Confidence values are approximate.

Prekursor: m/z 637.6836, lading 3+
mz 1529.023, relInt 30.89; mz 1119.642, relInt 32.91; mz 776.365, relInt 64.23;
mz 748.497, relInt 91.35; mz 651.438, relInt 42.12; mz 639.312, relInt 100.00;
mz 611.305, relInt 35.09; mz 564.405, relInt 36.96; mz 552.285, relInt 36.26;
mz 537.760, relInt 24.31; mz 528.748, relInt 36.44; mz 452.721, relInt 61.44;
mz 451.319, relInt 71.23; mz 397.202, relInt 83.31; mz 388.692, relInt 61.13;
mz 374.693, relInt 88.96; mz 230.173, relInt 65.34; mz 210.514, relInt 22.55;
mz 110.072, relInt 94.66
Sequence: [TMTpro]-SC[Carbamidomethyl]SHQTSAPSLK[TMTpro] (99%)
PTMs: a TMTpro tag on the N-terminus, carbamidomethylation on C2 and a TMTpro tag on K12 | Formula: C68[13C]14H137N19[15N]4O26S | Theoretical neutral mass: 1910.0177 Da | Precursor mass error: +5.9 ppm | Explained intensity: 67% | Cleavages seen: 8 of 11 | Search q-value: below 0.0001 | Source protein: Ras-related GTP-binding protein C (Rragc, Q99K70) | Position in protein: 375-386 | Species: Mus musculus | Precursor neutral mass: 1910.029 Da | Stretches of unproven order: S1-C2, T6-A8
Interpreted peaks:
m/z 451.319: y1
m/z 564.405: y2
m/z 651.438: y3
m/z 748.497: y4
m/z 552.285: b2
m/z 639.312: b3
m/z 776.365: b4
m/z 388.692: b4^2+
m/z 452.721: b5^2+
m/z 537.760: b7-H2O^2+
m/z 611.305: a3
m/z 110.072: Imm-H

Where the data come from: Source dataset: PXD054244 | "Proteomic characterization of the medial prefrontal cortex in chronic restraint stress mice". The analysed material came from Mus musculus. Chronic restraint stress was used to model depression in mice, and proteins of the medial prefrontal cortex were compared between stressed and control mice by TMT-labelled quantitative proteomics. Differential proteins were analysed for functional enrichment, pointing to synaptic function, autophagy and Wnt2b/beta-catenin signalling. The sample: material: medial prefrontal cortex. Peptides were produced with trypsin as the protease. Acquired on Orbitrap Fusion Lumos.